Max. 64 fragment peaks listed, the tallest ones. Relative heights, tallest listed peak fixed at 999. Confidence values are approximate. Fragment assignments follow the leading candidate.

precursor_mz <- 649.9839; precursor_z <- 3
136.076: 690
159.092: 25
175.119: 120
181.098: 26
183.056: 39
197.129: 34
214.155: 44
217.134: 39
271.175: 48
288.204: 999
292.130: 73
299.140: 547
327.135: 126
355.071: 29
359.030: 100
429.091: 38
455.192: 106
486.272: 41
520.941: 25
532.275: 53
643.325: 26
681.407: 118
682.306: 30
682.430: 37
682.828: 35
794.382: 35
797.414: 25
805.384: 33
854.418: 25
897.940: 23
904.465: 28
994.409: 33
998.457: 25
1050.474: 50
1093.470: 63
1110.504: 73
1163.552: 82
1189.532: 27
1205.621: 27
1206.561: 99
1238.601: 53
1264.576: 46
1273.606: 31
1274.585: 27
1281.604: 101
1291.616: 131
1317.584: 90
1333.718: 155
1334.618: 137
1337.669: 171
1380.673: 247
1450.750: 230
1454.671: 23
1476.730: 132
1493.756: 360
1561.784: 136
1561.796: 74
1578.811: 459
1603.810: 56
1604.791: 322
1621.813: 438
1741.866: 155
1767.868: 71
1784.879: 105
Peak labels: 136.076 = immonium Y | 175.119 = y1 | 271.175 = y2-NH3 | 288.204 = y2 | 292.130 = internal-YQ | 299.140 = a2 | 327.135 = b2 | 455.192 = b3 | 532.275 = y4 | 1093.470 = y8-NH3 | 1110.504 = y8 | 1264.576 = y9-NH3 | 1281.604 = y9 | 1380.673 = y10 | 1476.730 = y11-NH3 | 1493.756 = y11 | 1603.810 = y12-H2O | 1604.791 = y12-NH3 | 1621.813 = y12 | 1767.868 = y13-NH3 | 1784.879 = y13
Proposed peptide: YYQIVK[Carbamyl]C[Carbamidomethyl]FRDEDLR
Certainty: 0.90
Not ruled out: none
Modifications: carbamylation on K6 and carbamidomethylation on C7 | Molecular formula: C86H130N24O26S | Calculated monoisotopic mass: 1946.9309 Da | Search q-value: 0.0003 | Precursor neutral mass: 1946.930 Da | Order not shown by the fragments: C7-D10, E11-D12

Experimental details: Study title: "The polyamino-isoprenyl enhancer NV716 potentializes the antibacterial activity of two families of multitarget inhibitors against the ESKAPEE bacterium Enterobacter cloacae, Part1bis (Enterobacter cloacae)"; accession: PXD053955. The sample was sourced from Enterobacter cloacae. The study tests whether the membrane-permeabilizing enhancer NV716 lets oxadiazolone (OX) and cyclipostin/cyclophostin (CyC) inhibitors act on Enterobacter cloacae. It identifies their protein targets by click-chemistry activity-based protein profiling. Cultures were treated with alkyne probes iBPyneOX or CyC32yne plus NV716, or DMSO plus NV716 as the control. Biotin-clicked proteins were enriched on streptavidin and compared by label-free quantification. Sample details: strain: ATCC 23355; material: cell lysate; extract: streptavidin enrichment of click-labelled proteins. For digestion, trypsin was used. The instrument was Q Exactive Plus. Note that fragments of known charge are reported as if singly charged.